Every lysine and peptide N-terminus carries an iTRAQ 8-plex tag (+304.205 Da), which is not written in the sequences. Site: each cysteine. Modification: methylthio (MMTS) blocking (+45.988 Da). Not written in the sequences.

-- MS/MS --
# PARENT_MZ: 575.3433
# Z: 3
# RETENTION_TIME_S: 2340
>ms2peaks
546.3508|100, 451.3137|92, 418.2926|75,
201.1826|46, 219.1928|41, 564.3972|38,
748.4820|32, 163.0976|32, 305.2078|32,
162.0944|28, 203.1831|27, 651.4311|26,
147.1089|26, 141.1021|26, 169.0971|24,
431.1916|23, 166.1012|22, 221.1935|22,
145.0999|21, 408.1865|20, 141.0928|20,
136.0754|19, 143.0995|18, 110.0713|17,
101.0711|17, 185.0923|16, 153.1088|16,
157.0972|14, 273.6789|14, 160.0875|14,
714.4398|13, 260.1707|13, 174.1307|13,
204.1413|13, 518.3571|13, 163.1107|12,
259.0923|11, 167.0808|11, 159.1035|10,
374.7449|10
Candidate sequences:
1. LQPAFDPSLK - 0.99
Modified residues: only the fixed ones
Calculated monoisotopic mass: 1723.0130 Da
Precursor mass error: -2.8 ppm
Cleavages seen: 7 of 9
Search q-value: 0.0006
Protein's organism: Trichinella pseudospiralis
Precursor neutral mass: 1723.008 Da
Ions assigned: 451.3137 y1, 564.3972 y2, 651.4311 y3, 748.4820 y4, 374.7449 y4^2+, 418.2926 b1, 546.3508 b2, 714.4398 b4, 518.3571 a2, 431.1916 PAFD internal, 101.0711 immonium Q, 305.2078 intact tag

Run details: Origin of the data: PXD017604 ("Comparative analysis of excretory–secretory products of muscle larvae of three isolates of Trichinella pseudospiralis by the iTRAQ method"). Species of origin: Trichinella pseudospiralis. The sample: material: excretory-secretory products of muscle larvae; time: muscle larva stage; isolates mixed: USA, Australia, Russia (2 channels each). Peptides were generated by digestion with trypsin. The instrument was Q Exactive.